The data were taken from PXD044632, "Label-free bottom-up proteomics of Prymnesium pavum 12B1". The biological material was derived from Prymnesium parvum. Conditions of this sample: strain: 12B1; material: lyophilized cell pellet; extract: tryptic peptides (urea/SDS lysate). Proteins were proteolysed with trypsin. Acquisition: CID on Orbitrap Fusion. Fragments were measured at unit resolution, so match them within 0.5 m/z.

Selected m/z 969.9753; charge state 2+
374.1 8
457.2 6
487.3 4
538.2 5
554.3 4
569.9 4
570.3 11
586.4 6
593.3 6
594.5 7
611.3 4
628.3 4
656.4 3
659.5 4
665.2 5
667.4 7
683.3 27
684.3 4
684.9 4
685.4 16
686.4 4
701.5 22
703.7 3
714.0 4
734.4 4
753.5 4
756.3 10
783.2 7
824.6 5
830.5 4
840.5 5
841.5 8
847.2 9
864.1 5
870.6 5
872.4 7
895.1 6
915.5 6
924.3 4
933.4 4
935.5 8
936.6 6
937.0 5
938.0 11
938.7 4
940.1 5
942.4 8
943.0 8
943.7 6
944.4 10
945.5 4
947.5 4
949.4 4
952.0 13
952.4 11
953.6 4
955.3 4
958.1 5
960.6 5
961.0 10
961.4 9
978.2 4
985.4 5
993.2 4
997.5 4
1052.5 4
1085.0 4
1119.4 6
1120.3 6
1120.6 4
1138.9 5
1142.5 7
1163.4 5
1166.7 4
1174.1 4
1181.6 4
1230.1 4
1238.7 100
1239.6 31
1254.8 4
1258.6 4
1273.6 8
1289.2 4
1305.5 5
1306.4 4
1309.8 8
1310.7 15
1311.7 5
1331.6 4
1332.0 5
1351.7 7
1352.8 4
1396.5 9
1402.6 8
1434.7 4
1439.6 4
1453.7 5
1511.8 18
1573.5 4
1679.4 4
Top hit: DEELTLPAQWAGPQNAAK
Assignment confidence: 90%
Modified residues: none
Matched intensity: 39%
Backbone bonds with an ion: 8 of 17
Source protein: Uncharacterized protein (AB1Y20_006829, A0AB34IZZ9)
Assigned peaks:
b3	374.1
b4	487.3
b5-H2O	570.3
y6	628.3
b6-H2O	683.3
b6-H2O isotope	684.3
y7	685.4
y7 isotope	686.4
b6	701.5
y8	756.3
a8	841.5
y9	942.4
prec-H2O++	961.0
b9	997.5
b10-NH3	1166.7
y12	1238.7
y12 isotope	1239.6
b11	1254.8
y13	1351.7
y13 isotope	1352.8
y14-H2O	1434.7